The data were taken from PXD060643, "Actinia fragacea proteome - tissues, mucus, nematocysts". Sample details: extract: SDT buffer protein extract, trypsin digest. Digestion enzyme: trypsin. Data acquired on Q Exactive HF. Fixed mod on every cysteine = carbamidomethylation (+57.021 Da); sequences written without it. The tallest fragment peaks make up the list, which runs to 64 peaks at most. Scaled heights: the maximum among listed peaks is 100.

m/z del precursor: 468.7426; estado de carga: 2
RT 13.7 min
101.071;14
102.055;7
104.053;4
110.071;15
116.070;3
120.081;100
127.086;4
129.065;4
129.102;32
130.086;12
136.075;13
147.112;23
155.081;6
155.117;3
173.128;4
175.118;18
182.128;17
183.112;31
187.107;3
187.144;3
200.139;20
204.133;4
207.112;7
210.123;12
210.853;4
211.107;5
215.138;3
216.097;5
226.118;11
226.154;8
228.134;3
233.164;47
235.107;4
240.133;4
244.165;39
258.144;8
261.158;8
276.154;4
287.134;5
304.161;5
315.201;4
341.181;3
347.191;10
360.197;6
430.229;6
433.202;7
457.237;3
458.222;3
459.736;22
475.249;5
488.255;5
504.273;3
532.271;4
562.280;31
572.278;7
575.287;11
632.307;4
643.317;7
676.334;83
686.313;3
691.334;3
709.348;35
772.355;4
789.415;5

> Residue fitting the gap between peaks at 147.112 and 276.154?
The gap is 129.042, which matches glutamate (E), residue mass 129.043.

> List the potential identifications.
QVFSQAEK
Confidence: confident

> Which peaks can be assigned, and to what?
a(1) (101.071); immonium E (102.055); immonium F (120.081); y(1)-H2O (129.102); y(1)-NH3 (130.086); y(1) (147.112); a(2) (200.139); int. FS-CO (207.112); b(2)-H2O (210.123); b(2)-NH3 (211.107); int. SQ (216.097); b(2) (228.134); int. FS (235.107); y(2)-H2O (258.144); y(2) (276.154); int. SQA (287.134); y(3) (347.191); y(4)-H2O (457.237); y(4)-NH3 (458.222); precursor-H2O 2+ (459.736); y(4) (475.249); y(5) (562.280); b(5)-H2O (572.278); b(6)-H2O (643.317); y(6)-H2O (691.334); y(6) (709.348); b(7)-H2O (772.355)